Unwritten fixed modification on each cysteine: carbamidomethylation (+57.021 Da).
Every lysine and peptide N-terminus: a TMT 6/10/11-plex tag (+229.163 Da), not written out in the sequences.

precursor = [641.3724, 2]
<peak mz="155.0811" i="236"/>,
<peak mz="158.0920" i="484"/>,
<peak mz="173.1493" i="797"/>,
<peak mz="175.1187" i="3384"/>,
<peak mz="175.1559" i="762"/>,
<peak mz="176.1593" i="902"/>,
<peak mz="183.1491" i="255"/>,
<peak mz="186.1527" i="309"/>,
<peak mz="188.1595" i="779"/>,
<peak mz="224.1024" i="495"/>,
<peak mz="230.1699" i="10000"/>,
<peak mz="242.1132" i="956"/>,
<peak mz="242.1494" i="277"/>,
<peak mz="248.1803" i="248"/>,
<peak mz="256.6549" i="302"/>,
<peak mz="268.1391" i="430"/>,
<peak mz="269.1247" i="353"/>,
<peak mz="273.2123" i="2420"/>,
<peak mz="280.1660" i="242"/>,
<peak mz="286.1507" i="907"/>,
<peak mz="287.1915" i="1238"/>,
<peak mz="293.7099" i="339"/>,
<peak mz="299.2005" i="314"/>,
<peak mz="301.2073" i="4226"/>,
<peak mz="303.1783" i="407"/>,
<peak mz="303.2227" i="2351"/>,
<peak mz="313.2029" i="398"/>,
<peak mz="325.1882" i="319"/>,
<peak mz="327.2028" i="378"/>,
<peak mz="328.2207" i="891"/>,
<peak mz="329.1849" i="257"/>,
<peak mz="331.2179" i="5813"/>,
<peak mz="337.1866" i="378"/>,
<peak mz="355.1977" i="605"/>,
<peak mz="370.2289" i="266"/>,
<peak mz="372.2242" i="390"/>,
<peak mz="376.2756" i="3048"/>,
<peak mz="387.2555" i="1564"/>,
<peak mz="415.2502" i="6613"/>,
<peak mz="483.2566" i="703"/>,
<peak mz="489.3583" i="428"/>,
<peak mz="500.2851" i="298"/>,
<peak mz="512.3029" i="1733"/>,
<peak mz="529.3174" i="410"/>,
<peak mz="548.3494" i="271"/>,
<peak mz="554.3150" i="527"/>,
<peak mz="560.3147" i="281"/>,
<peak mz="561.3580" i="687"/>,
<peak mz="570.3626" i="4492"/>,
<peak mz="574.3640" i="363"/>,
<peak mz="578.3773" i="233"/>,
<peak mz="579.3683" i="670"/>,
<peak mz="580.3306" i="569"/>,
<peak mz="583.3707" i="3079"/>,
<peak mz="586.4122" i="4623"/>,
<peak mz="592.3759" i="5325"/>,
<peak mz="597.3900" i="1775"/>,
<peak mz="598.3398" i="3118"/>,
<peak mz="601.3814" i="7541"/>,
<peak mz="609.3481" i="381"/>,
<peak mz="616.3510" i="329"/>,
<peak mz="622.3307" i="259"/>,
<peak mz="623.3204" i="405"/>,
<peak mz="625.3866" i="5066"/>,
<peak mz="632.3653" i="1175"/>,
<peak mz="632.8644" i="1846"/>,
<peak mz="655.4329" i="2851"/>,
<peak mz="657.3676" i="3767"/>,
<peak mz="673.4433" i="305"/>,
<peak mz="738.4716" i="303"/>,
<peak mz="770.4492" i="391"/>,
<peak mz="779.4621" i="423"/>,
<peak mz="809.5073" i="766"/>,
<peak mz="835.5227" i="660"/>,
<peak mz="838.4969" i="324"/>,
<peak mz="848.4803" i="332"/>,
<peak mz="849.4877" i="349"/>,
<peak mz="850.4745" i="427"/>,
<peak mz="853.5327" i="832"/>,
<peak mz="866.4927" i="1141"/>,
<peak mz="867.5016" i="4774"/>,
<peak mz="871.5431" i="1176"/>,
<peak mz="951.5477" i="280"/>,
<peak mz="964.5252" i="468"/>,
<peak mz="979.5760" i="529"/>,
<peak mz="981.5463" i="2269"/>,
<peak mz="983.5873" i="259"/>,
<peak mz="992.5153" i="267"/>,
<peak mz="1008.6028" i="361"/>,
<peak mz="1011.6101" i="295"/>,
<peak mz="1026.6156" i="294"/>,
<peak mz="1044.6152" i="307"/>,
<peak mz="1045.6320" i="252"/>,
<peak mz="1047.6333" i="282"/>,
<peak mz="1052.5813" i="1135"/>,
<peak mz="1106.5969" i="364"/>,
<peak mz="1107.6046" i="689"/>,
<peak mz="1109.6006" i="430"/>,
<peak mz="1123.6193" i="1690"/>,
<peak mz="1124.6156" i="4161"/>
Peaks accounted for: 175.1187 [y1 +R], 303.1783 [y2 +Q], 560.3147 [y5 +GSL], 657.3676 [y6 +P], 329.1849 [y6^2+], 770.4492 [y7 +L], 867.5016 [y8 +P], 981.5463 [y9 +N], 301.2073 [b1 +A], 415.2502 [b2 +N], 512.3029 [b3 +P], 625.3866 [b4 +L], 779.4621 [b6 +PG], 866.4927 [b7 +S], 979.5760 [b8 +L], 158.0920 [y1-17], 286.1507 [y2-17], 849.4877 [y8-18], 850.4745 [y8-17], 964.5252 [y9-17], 848.4803 [b7-18], 273.2123 [a1], 387.2555 [a2], 597.3900 [a4], 838.4969 [a7], 632.3653 [parent-18^2+], 632.8644 [parent-17^2+], 224.1024 [internal-PGS-18], 242.1132 [internal-PGS], 325.1882 [internal-NPL], 355.1977 [internal-LPGS], 483.2566 [internal-PGSLQ], 230.1699 [tag ion]
Assignment: ANPLPGSLQR
Probability correct: 90%
Calculated mass: 1280.7404 Da | Error: -7.9 ppm | Cleavages seen: 9 of 9 | Residues the ladder does not order: none

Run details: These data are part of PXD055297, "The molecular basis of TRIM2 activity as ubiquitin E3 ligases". Species in the dataset: Homo sapiens and Mus musculus. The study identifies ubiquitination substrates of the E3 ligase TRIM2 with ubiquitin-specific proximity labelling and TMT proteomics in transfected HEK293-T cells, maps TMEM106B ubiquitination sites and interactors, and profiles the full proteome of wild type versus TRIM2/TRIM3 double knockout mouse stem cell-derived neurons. Sample conditions: method: TMT isobaric labelling, high pH reversed-phase fractionation, nanoLC-MS/MS DDA; fraction: fraction 10. Cleaved with trypsin. The method of fragmentation was HCD.